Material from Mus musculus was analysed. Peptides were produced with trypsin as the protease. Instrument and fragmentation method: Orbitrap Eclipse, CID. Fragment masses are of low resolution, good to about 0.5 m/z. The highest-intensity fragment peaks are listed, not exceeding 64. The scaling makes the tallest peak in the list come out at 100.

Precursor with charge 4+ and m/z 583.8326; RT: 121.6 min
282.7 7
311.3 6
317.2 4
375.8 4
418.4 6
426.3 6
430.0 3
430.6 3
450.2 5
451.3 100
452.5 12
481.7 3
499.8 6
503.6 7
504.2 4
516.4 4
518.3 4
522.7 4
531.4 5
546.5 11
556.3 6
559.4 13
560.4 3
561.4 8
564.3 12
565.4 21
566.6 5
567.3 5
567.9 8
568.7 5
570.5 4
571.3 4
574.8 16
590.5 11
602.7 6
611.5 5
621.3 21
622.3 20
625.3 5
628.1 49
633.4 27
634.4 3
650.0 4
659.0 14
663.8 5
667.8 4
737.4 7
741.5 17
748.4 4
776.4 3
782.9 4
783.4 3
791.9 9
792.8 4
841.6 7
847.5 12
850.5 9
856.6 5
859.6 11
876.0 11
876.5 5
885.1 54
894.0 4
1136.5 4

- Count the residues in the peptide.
  Length: 15 residues.

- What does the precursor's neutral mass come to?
  By the relation M = (m/z − 1.00728) × 4, M is 2331.301 Da.

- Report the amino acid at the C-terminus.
  K = lysine.

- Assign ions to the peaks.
  451.3: y1
564.3: y2
621.3: y3
556.3: y7++
737.4: y10++
850.5: y12++
894.0: y13++
418.4: b1
633.4: b3
859.6: b5
567.9: b7++
611.5: b8++
667.8: b9++
741.5: b10++
791.9: b11++
856.6: b12++
885.1: b13++
659.0: b9-H2O++
847.5: b12-H2O++
876.0: b13-H2O++
518.3: a2
546.5: b2 or y2-H2O
452.5: y1 isotope
634.4: b3 isotope

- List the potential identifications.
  {"[+304.2071]-LQSPEFQSLFTEGLK[+304.2071]": "99%"}